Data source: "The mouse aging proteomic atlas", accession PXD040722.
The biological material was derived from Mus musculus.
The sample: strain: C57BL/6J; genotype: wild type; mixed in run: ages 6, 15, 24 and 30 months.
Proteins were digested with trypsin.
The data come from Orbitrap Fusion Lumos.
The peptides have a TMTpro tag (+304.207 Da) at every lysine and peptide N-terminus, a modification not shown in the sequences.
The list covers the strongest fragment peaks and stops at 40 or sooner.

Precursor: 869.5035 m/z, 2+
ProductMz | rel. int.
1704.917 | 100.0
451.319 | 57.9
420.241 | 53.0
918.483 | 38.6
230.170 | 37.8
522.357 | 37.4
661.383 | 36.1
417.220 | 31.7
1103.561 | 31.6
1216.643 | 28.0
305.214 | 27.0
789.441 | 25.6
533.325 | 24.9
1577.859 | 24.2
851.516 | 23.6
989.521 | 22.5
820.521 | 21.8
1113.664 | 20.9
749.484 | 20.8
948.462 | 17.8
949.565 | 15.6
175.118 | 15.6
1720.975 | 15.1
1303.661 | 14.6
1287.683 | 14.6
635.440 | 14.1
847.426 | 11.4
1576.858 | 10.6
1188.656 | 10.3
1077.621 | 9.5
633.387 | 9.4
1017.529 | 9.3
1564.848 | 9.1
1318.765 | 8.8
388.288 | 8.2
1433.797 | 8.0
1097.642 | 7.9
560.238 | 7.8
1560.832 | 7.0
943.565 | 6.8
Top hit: DLQQEANLAK
Confidence: 0.99
Formula: C63[13C]14H130N16[15N]4O24
Monoisotopic mass: 1736.9918 Da
Explained intensity: 57%
From protein: RIB43A-like with coiled-coils protein 2 (Ribc2, Q9D4Q1)
Precursor neutral mass: 1736.992 Da
Annotated peaks: 305.214: tag ion, 420.241: b1, 451.319: y1, 522.357: y2, 533.325: b2, 633.387: a3, 635.440: y3, 661.383: b3, 749.484: y4, 789.441: b4, 820.521: y5, 918.483: b5, 949.565: y6, 989.521: b6, 1077.621: y7, 1103.561: b7, 1188.656: y8-NH3, 1216.643: b8, 1287.683: b9, 1318.765: y9